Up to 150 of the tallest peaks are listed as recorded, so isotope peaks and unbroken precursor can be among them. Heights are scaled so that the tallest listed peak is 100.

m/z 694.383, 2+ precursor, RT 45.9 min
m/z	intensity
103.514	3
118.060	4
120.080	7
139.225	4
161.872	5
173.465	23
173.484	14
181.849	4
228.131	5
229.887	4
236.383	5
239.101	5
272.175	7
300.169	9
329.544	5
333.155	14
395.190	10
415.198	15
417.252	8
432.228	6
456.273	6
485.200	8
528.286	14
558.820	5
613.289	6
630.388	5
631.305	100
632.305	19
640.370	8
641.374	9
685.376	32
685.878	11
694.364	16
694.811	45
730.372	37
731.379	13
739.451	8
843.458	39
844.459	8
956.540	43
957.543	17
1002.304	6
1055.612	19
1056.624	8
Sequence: QGFVLLVPSNADK, probable
PTMs: none
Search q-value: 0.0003
From protein: Sulfate adenylyltransferase (sua1, B6K4C0)
Location: 394-406
Species: Schizosaccharomyces japonicus
Residues whose order the peaks leave open: Q1-F3, P8-K13
Ion assignments: 631.305 = y6 | 956.540 = y9 | 843.458 = y8 | 730.372 = y7 | 685.376 = prec-18(2+) | 632.305 = y6 M+1 | 1055.612 = y10 | 957.543 = y9 M+1 | 415.198 = b4-17 | 528.286 = b5-17 | 333.155 = b3 | 731.379 = y7 M+1 | 685.878 = prec-18(2+) M+1 | 1056.624 = y10 M+1 | 485.200 = int(PSNAD) | 844.459 = y8 M+1 | 417.252 = int(GFVL) | 739.451 = b7-18 | 120.080 = Imm-F | 432.228 = b4 | 613.289 = y6-18

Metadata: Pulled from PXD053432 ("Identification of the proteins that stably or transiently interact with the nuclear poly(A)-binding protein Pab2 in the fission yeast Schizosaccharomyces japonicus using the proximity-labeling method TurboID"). Sample organism: Schizosaccharomyces japonicus. Sample details: material: vegetative cells; genotype: Pab2-TurboID fusion; treatment: bait: Pab2-TurboID proximity labeling; extract: streptavidin enrichment of biotinylated proteins. Enzymatic digestion was performed using trypsin. Acquisition details: instrument Orbitrap Fusion, fragmentation HCD.